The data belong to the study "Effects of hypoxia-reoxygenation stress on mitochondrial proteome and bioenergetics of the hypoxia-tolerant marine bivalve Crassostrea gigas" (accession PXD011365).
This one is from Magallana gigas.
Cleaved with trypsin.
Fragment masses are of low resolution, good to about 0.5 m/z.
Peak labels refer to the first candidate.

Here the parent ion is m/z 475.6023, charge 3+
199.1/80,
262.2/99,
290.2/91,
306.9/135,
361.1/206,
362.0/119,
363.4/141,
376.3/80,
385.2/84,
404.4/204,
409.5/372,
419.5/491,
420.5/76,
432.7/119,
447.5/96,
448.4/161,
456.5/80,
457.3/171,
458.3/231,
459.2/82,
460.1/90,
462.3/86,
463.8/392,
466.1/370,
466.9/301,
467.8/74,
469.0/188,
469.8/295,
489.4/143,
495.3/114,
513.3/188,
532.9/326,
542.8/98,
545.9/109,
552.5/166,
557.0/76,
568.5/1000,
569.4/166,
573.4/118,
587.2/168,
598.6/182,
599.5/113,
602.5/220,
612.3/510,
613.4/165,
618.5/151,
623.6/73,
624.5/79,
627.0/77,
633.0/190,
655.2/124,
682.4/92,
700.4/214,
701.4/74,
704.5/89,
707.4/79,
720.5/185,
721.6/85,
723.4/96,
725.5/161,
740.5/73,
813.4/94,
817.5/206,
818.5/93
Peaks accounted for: 385.2 [y3 +THK] | 513.3 [y4 +Q] | 612.3 [y5 +V] | 725.5 [y6 +L] | 363.4 [y6++] | 419.5 [y7++ +L] | 532.9 [y9++ +LL] | 568.5 [y10++ +A] | 633.0 [y11++ +E] | 361.1 [b3 +C(+57.02)EA] | 587.2 [b5 +LL] | 700.4 [b6 +L] | 813.4 [b7 +L] | 495.3 [y4-H2O] | 707.4 [y6-H2O] | 469.8 [parent-H2O+++] | 613.4 [y5 isotope] | 701.4 [b6 isotope]
Top hit: C(+57.02)EALLLLVQTHK
Confidence: confident
PTMs: carbamidomethylation on C1
Backbone bonds with an ion: 8 of 11
Protein match: Uncharacterized protein (CGI_10013526, K1QUG8)
Species: Magallana gigas
Observed mass: 1423.785 Da
Residues the ladder does not order: T10-K12